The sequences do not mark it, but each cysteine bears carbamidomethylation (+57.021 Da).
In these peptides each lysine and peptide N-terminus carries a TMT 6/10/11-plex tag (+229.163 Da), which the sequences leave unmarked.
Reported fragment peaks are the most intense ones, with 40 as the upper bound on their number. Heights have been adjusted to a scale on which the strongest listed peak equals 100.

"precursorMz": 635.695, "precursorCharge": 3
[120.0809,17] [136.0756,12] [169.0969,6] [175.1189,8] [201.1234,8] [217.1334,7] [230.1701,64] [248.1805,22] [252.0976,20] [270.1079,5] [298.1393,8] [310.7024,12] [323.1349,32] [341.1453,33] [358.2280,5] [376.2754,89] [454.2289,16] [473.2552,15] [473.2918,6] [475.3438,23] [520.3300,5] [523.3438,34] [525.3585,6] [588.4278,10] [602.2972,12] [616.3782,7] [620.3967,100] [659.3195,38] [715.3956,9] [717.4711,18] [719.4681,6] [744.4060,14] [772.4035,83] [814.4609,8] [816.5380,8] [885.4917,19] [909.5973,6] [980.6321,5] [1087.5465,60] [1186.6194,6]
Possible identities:
  QDEGLLSDVVPFK - 0.99
Intensity explained: 68% | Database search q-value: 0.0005 | Source protein: Trifunctional enzyme subunit beta, mitochondrial (HADHB, P55084) | Precursor neutral mass: 1904.063 Da | Termini: one end was not made by the enzyme | Stretches of unproven order: S7-D8
Annotated peaks:
[120.0809,17](immonium F) [136.0756,12](n/a) [169.0969,6](n/a) [175.1189,8](n/a) [201.1234,8](int. LS) [217.1334,7](n/a) [230.1701,64](intact tag) [248.1805,22](n/a) [252.0976,20](n/a) [270.1079,5](n/a) [298.1393,8](n/a) [310.7024,12](y3^2) [323.1349,32](n/a) [341.1453,33](n/a) [358.2280,5](b1) [376.2754,89](y1) [454.2289,16](n/a) [473.2552,15](b2) [473.2918,6](n/a) [475.3438,23](n/a) [520.3300,5](n/a) [523.3438,34](y2) [525.3585,6](n/a) [588.4278,10](n/a) [602.2972,12](b3) [616.3782,7](n/a) [620.3967,100](y3) [659.3195,38](b4) [715.3956,9](n/a) [717.4711,18](n/a) [719.4681,6](y4) [744.4060,14](a5) [772.4035,83](b5) [814.4609,8](n/a) [816.5380,8](n/a) [885.4917,19](b6) [909.5973,6](n/a) [980.6321,5](n/a) [1087.5465,60](b8) [1186.6194,6](b9)

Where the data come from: In terms of species, the sample is from Homo sapiens. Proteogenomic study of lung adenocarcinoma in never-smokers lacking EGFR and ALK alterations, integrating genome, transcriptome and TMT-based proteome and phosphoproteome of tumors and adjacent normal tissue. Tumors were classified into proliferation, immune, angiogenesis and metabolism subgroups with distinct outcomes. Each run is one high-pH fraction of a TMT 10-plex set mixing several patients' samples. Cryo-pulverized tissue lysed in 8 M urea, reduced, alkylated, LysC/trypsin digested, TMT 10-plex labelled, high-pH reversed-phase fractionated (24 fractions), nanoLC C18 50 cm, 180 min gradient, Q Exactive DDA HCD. Experimental condition: material: lung tissue; clinical group: never-smoker lung adenocarcinoma without EGFR or ALK alteration; extract: tryptic peptides, high-pH reversed-phase fraction, global proteome; fraction: 13. The sample was digested using trypsin. Peptides were fragmented with HCD and the spectra were recorded on Q Exactive.